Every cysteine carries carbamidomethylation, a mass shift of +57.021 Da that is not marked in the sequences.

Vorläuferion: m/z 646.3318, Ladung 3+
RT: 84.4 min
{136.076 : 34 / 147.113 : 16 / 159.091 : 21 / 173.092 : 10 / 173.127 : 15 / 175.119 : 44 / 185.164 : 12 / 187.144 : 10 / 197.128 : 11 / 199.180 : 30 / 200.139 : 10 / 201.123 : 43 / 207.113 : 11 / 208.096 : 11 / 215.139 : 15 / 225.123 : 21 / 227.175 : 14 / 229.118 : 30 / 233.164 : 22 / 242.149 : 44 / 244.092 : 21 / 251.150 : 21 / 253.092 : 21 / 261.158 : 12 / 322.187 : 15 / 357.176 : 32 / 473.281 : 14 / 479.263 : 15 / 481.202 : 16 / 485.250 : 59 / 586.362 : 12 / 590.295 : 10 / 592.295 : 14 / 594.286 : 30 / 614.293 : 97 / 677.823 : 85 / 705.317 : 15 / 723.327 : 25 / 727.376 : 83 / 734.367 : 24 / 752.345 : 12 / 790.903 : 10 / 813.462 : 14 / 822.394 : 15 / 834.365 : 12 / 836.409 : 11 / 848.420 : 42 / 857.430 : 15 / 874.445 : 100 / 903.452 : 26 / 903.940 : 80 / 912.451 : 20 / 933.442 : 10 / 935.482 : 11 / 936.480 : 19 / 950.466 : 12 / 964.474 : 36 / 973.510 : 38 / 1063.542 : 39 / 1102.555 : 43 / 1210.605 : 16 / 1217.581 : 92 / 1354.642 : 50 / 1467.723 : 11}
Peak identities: 136.08 [immonium Y], 175.12 [y1], 199.18 [int. IL-CO], 201.12 [int. DI-CO], 225.12 [b2-NH3], 227.18 [int. IL], 229.12 [int. DI], 233.16 [int. FL-CO], 242.15 [b2], 244.09 [int. QD], 251.15 [int. LH], 253.09 [int. HD], 261.16 [int. FL], 322.19 [y2], 357.18 [b3], 479.26 [int. DILH], 481.20 [int. HDEV], 485.25 [y3], 614.29 [y4], 677.82 [y10++], 727.38 [y5], 734.37 [y11++], 790.90 [y12++], 848.42 [y13++], 874.45 [y6], 903.45 [y14-H2O++], 903.94 [y14-NH3++], 912.45 [y14++], 936.48 [a8], 964.47 [b8], 973.51 [y7], 1063.54 [b9], 1102.56 [y8], 1210.61 [b10], 1217.58 [y9], 1354.64 [y10], 1467.72 [y11]
Call: IQDILHDEVFLEYFR (prob. 99%)
Modifications: none | Formula: C91H133N21O26 | Mass error: +0.3 ppm | Share of listed intensity explained: 79% | Cleavages seen: 14 of 14 | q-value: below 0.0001 | Organism: Nasonia vitripennis | Neutral mass: 1935.974 Da | Residues the ladder does not order: none

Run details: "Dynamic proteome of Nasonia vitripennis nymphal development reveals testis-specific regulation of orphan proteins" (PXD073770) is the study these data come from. The sample is from Nasonia vitripennis. Protease for the digest: trypsin. Instrument: Q Exactive HF.